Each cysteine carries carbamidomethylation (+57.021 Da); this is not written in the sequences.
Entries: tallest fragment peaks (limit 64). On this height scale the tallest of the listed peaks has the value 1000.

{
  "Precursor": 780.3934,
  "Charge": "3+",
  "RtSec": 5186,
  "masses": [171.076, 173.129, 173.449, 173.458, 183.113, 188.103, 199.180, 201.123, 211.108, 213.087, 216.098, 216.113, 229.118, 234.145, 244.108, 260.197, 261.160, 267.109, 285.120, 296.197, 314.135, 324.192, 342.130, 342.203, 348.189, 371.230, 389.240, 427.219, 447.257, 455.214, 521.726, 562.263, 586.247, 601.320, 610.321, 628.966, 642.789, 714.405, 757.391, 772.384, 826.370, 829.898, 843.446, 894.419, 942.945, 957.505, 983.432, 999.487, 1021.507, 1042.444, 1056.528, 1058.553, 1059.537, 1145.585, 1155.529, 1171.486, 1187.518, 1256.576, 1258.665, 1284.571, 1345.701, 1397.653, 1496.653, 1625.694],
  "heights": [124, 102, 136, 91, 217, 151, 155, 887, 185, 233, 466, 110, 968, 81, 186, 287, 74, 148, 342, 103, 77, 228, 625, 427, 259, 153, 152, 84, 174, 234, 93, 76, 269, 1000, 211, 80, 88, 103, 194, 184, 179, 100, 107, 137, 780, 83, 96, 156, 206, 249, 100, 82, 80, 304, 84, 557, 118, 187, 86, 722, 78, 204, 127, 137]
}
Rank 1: EVILPEDNRVDTDEIPDELK (99%)
Mods: none | Elemental formula: C100H163N25O39 | Mass error: +1.9 ppm | Bonds covered: 11 of 19 | Protein match: Lon protease (lon, Q8RHK0) | Protein positions: 728-747 | Organism: Fusobacterium nucleatum | Neutral mass: 2338.158 Da
Peaks accounted for:
y(2)	260.197
y(3)	389.240
y(5)	601.320
y(6)	714.405
y(7)	843.446
y(13)++	772.384
y(14)++	829.898
y(15)++	894.419
y(16)++	942.945
y(17)++	999.487
b(2)	229.118
b(3)	342.203
y(3)-H2O	371.230
b(2)-H2O	211.108
b(3)-H2O	324.192
a(2)	201.123
int. PD	213.087
int. PED	342.130
int. LPED	455.214
Likely interfering peptide: NTSISTSIFYVNSK, 2+, precursor 780.90. Ions: b(2) 216.098, y(2) 234.145, y(3) 348.189, y(4) 447.257, y(5) 610.321, y(6) 757.391, y(8) 957.505, y(9) 1058.553, y(10) 1145.585, y(11) 1258.665, y(12) 1345.701

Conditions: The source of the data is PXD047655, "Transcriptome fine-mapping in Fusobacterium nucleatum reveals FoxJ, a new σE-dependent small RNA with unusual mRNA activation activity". Species: Fusobacterium nucleatum subsp. nucleatum ATCC 23726. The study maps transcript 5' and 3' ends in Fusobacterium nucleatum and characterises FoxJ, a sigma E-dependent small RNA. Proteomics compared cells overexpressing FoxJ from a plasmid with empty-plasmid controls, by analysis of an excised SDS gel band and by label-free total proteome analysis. Digestion was done with trypsin. The instrument was Orbitrap Fusion, and the fragmentation method was HCD.